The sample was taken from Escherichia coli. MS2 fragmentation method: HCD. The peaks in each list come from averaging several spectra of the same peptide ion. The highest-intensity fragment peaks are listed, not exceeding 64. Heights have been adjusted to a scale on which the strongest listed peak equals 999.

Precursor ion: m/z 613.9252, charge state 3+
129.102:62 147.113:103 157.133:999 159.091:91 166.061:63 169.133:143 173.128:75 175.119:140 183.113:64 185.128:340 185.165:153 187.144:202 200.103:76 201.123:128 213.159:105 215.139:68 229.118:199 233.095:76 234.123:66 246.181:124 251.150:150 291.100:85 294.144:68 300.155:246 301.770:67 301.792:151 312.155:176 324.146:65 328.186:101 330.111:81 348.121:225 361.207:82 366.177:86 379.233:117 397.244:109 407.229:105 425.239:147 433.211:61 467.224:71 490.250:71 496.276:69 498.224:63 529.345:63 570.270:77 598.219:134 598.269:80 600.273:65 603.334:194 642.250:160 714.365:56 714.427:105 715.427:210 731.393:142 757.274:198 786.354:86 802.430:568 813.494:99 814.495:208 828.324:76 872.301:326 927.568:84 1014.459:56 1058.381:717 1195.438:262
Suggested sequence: ALMTDIHWDDC[+57.0215]FC[+57.0215]R [confident, 99%]
Modifications: carbamidomethylation on C11 and carbamidomethylation on C13
Elemental formula: C78H114N22O24S3
Calculated mass: 1838.7538 Da
Matched intensity: 41%
Backbone bonds with an ion: 7 of 13
Protein: Phosphoribosylamine--glycine ligase (purD, P15640)
Residues: 403-416
Protein's organism: Escherichia coli
Interpreted peaks: 175.119 y1, 642.250 y4, 757.274 y5, 872.301 y6, 1058.381 y7, 1195.438 y8, 598.219 y8^2, 828.324 y12^2, 185.128 b2, 157.133 a2, 330.111 internal-MTD-H2O, 348.121 internal-MTD, 366.177 internal-DIH, 467.224 internal-TDIH, 159.091 immonium W